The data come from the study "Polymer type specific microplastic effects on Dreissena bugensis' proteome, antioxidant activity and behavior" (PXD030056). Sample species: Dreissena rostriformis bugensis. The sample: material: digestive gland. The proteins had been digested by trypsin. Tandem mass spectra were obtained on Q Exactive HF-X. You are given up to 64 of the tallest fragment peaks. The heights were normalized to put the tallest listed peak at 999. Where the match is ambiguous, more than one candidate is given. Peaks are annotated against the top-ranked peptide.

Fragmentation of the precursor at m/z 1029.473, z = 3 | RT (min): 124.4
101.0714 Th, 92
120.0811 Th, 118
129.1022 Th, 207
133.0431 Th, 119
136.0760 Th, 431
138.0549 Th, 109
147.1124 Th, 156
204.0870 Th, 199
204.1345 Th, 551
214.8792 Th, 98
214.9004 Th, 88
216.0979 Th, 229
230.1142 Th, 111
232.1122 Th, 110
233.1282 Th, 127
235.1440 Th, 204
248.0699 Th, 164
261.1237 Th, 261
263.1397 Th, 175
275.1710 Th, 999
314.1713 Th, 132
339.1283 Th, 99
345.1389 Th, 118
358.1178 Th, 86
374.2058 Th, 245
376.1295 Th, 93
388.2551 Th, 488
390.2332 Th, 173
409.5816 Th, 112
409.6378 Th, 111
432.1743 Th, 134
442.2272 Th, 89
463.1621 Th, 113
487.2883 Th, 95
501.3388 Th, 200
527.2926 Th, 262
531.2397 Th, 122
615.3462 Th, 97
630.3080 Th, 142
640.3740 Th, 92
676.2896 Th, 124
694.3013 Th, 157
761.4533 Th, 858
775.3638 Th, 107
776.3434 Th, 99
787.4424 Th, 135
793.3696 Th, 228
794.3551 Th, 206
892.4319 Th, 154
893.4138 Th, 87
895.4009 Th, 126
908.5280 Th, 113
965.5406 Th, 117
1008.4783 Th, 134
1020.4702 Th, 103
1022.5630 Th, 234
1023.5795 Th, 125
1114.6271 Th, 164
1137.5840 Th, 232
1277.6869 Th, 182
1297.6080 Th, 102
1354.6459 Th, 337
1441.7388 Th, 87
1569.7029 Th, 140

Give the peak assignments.
y_1 +K (147.1124), y_2 +G (204.1345), y_3 +A (275.1710), y_4 +I (388.2551), y_5 +L (501.3388), y_7 +PY (761.4533), y_8 +F (908.5280), y_9 +G (965.5406), y_10 +G (1022.5630), y_11 +D (1137.5840), y_12 +C(cam) (1297.6080), y_13 +G (1354.6459), b_2 +VY (263.1397), b_6 (694.3013), b_7 +V (793.3696), b_8 +V (892.4319), y_1-H2O (129.1022), b_6-H2O (676.2896), b_7-H2O (775.3638), b_7-NH3 (776.3434), a_2 (235.1440), internal SQ (216.0979), internal TQ (230.1142), internal PY-CO (233.1282), internal SC(cam) (248.0699), internal PY (261.1237), internal DVV (314.1713), internal TQD (345.1389), internal C(cam)SQ-H2O (358.1178), internal PYL (374.2058), internal C(cam)SQ (376.1295), internal STQD (432.1743), internal QDVV (442.2272), internal SC(cam)SQ (463.1621), internal PYLI (487.2883), internal PYLIAG (615.3462), Imm-Q (101.0714), Imm-F (120.0811), Imm-C(cam) (133.0431), Imm-Y (136.0760)

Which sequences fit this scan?
#1 VYSTQDVVSC(cam)SQYSQGC(cam)DGGFPYLIAGK (confidence 0.90)

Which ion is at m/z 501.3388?
Ion: y_5. m/z: 501.3388. Corresponds to the last 5 residues (LIAGK), charge 1+.

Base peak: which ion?
The peak at m/z 275.1710 is assigned to y_3, which represents the last 3 residues (AGK), charge 1+.

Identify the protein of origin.
Dipeptidyl peptidase 1 (DPMN_070775, A0A9D4BP76, Dreissena polymorpha), residues 276 to 303.

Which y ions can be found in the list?
y1, y2, y3, y4, y5, y7, y8, y9, y10, y11, y12 and y13.